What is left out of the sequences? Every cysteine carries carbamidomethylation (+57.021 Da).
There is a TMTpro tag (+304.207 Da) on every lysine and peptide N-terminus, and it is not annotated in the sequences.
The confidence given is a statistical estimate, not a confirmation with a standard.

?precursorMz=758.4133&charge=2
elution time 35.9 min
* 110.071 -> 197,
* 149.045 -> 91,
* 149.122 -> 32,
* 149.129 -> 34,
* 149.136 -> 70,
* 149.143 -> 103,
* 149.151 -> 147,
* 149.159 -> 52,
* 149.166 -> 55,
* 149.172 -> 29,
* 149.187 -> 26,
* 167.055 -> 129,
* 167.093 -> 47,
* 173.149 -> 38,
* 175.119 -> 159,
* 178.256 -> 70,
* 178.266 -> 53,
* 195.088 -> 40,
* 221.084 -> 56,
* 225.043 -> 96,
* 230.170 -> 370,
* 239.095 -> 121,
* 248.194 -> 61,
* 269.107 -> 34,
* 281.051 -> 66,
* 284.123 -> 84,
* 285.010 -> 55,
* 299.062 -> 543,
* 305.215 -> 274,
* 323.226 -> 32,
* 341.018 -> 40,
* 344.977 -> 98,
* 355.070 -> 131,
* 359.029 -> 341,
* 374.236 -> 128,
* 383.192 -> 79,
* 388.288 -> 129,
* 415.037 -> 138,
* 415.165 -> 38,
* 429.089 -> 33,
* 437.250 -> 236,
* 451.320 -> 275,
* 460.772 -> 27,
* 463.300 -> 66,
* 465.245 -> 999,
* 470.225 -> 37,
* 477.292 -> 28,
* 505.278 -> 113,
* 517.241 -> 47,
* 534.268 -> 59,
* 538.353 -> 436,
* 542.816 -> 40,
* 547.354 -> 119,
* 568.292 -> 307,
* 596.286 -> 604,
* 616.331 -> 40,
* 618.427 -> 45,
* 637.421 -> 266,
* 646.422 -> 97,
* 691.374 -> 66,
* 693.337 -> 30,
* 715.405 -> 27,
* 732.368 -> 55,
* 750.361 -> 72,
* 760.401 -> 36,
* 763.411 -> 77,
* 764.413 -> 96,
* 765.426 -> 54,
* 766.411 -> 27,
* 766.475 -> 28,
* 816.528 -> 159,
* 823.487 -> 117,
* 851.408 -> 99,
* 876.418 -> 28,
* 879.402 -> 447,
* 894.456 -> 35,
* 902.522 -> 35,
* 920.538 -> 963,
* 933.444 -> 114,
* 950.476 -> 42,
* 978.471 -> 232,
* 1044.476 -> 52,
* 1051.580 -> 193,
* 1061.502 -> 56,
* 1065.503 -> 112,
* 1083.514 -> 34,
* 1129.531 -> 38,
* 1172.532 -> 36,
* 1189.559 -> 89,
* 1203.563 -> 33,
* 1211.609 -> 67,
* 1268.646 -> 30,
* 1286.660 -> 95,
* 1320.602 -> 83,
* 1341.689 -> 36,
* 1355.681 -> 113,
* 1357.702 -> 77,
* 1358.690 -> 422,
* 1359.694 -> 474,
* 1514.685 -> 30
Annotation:
451.32: y1 +K
538.35: y2 +S
637.42: y3 +V
823.49: y5 +GE
920.54: y6 +P
460.77: y6++
1051.58: y7 +M
465.25: b1 +C
596.29: b2 +M
693.34: b3 +P
750.36: b4 +G
879.40: b5 +E
978.47: b6 +V
1065.50: b7 +S
902.52: y6-H2O
437.25: a1
568.29: a2
851.41: a5
950.48: a6
284.12: internal-PGE
383.19: internal-PGEV
415.17: internal-MPGE
470.23: internal-PGEVS
305.22: intact tag
Candidate: CMPGEVSK
Est. probability: 99%
Modified residues: only the fixed ones
Elemental formula: C52[13C]14H112N12[15N]4O19S2
Monoisotopic mass: 1514.8082 Da
Explained intensity: 46%
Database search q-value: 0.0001
Protein: Nidogen-1 (Nid1, P10493)
Protein's organism: Mus musculus
Stretches of unproven order: none

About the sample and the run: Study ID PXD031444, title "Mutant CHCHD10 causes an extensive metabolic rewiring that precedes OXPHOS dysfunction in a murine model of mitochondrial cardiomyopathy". Taxon: Mus musculus. Sample conditions: material: heart. Proteolysis was carried out with trypsin. These are HCD spectra acquired on Orbitrap Fusion Lumos.